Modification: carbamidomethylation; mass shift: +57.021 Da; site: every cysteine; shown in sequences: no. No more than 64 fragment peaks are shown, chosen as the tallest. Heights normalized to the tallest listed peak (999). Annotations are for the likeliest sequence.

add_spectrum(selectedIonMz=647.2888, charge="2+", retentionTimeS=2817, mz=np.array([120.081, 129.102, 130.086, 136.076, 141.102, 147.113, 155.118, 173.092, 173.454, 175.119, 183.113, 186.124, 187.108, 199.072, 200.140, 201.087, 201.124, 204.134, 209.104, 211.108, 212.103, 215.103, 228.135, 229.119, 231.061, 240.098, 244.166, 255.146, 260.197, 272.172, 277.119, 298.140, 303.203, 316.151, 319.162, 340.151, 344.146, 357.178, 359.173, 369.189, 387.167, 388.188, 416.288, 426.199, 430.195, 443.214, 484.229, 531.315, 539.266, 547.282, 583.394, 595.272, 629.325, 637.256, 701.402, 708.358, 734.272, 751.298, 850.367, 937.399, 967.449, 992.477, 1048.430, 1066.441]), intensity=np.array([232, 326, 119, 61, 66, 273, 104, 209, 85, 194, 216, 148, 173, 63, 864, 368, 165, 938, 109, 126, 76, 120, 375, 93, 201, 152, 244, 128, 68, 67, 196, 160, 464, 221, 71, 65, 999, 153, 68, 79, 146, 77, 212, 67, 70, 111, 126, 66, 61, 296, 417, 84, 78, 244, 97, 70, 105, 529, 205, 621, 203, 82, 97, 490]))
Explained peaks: 175.119 y1, 637.256 y5, 751.298 y6, 850.367 y7, 937.399 y8, 1066.441 y9, 228.135 b2, 357.178 b3, 734.272 y6-NH3, 1048.430 y9-H2O, 211.108 b2-NH3, 340.151 b3-NH3, 426.199 b4-H2O, 200.140 a2, 298.140 int(ESV-H2O), 316.151 int(ESV), 430.195 int(ESVN)
Top candidate: NLESVNGNCMR (confident, 99%)
Modifications: only the fixed ones
Mass error: +2.2 ppm
Share of listed intensity explained: 34%
Backbone bonds with an ion: 6 of 10
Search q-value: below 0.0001
Neutral mass: 1292.563 Da
Order taken from the database: N1-L2, G7-M10

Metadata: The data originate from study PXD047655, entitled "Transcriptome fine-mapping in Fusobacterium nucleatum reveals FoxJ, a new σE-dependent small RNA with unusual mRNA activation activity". The sample analysed here came from Fusobacterium nucleatum subsp. nucleatum ATCC 23726. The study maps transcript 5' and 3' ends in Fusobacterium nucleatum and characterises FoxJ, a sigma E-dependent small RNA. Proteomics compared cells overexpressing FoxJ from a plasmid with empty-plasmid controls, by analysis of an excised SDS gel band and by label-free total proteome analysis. The sample: strain: ATCC 23726; material: cells; genome: NZ_CP028109.1. Digestion protease: trypsin. Which instrument and fragmentation? Orbitrap Fusion and HCD.